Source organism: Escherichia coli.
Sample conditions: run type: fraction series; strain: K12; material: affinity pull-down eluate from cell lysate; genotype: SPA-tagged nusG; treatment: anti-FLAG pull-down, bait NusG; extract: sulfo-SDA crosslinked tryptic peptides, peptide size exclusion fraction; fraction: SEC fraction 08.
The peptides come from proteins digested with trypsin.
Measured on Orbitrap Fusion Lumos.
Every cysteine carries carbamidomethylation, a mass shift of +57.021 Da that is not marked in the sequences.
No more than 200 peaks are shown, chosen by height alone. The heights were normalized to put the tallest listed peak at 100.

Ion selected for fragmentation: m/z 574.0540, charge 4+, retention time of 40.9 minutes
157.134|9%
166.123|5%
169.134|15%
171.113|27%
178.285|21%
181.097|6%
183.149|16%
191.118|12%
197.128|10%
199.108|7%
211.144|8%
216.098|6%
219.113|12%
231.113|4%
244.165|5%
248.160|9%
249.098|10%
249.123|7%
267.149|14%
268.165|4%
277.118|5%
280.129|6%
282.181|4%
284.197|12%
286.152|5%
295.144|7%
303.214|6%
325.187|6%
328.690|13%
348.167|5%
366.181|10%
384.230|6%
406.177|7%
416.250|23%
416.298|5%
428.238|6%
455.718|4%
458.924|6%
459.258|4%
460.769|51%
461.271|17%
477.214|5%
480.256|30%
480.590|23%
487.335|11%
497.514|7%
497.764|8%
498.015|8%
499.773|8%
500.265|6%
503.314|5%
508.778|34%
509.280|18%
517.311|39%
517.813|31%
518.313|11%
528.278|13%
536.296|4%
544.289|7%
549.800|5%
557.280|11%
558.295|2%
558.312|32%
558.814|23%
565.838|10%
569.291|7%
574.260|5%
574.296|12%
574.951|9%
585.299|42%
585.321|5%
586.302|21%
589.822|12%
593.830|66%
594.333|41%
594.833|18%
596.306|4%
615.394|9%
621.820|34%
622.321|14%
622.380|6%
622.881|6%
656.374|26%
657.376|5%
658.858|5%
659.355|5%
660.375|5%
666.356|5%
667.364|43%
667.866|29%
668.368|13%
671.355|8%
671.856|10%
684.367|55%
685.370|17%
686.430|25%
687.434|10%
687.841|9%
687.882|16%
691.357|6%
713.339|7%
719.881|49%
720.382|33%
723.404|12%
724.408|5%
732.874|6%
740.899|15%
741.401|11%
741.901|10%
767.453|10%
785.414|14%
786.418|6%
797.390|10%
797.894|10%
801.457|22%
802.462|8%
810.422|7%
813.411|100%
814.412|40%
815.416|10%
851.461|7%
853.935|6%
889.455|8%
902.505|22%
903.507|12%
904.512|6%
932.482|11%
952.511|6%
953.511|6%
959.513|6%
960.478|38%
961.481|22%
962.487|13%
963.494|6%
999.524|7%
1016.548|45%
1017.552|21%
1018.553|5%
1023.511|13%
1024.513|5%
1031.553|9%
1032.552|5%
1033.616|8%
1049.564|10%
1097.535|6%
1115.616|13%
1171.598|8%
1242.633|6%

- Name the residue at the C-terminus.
  Lysine, K.

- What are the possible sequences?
  ERIEGVEFFAVNTDAQALRK (very strong)

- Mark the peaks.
  171.113: AV internal
191.118: b3-H2O++
216.098: NT internal
219.113: FA internal
249.123: EF-CO internal
267.149: FF-CO internal
277.118: EF internal
286.152: b2
295.144: FF internal
303.214: y2
366.181: FFA internal
416.298: y3
487.335: y4
499.773: y9-H2O++
500.265: y9-NH3++
508.778: y9++
509.280: y9++ isotope
528.278: b4
549.800: y10-NH3++
558.312: y10++
558.814: y10++ isotope
585.299: b5
585.321: y11-NH3++
586.302: b5 isotope
593.830: y11++
594.333: y11++ isotope
594.833: y11++ 2nd isotope
615.394: y5
656.374: a6
657.376: a6 isotope
658.858: y12-NH3++
659.355: y12-NH3++ isotope
666.356: b6-H2O
667.364: y12++
667.866: y12++ isotope
668.368: y12++ 2nd isotope
684.367: b6
685.370: b6 isotope
686.430: y6
687.434: y6 isotope
687.841: b12-NH3++
740.899: y13++
741.401: y13++ isotope
741.901: y13++ 2nd isotope
785.414: a7
786.418: a7 isotope
801.457: y7
802.462: y7 isotope
813.411: b7
814.412: b7 isotope
815.416: b7 2nd isotope
902.505: y8
903.507: y8 isotope
904.512: y8 2nd isotope
932.482: a8
960.478: b8
961.481: b8 isotope
962.487: b8 2nd isotope
963.494: b8 3rd isotope
999.524: y9-NH3
1016.548: y9
1017.552: y9 isotope
1018.553: y9 2nd isotope
1115.616: y10

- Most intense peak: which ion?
  The m/z 813.411 peak is b7, meaning the first 7 residues (ERIEGVE), charge 1+.